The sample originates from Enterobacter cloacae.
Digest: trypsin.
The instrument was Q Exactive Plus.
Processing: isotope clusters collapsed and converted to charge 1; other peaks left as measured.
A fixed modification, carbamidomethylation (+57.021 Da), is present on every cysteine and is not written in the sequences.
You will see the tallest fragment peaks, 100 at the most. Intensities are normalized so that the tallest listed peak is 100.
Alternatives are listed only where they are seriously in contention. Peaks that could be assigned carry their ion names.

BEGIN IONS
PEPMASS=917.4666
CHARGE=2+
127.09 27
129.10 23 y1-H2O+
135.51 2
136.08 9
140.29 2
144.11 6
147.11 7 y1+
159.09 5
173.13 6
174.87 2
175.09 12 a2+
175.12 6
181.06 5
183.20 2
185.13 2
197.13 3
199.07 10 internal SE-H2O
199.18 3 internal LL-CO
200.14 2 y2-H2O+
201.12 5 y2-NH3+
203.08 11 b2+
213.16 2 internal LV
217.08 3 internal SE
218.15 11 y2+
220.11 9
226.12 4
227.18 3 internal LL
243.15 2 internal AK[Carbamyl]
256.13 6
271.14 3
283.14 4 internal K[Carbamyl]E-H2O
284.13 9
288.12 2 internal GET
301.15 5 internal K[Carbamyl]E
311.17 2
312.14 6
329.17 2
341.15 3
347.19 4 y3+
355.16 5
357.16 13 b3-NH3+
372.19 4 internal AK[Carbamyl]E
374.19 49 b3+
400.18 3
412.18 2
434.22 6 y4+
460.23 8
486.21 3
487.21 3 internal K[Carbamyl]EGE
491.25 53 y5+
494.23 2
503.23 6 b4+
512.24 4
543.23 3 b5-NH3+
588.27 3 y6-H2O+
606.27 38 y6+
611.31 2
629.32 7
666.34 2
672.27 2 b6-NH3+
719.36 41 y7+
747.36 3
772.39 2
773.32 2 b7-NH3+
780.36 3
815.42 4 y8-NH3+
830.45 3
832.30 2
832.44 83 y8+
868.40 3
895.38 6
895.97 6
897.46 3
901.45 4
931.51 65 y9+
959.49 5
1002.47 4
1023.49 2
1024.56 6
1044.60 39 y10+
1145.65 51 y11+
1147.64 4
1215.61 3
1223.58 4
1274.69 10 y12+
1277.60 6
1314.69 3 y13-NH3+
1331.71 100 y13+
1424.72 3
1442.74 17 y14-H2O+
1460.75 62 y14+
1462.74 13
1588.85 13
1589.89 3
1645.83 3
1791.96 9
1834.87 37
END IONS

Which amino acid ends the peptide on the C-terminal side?
That is lysine (K).

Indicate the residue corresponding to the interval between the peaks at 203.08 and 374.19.
The observed gap, 171.11, agrees with the residue mass of lysine (K) with carbamylation, 171.10.

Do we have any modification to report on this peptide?
Yes. Present: carbamylation on K3.

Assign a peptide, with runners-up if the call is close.
MAK[Carbamyl]EGETLVLLDGSEAK
Estimated confidence: 0.90

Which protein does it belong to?
Phenylalanine--tRNA ligase beta subunit (pheT, A0A4Q2E862), residues 280 to 296.

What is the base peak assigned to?
Peak at m/z 1331.71, assigned y13+: the last 13 residues (GETLVLLDGSEAK), charge 1+.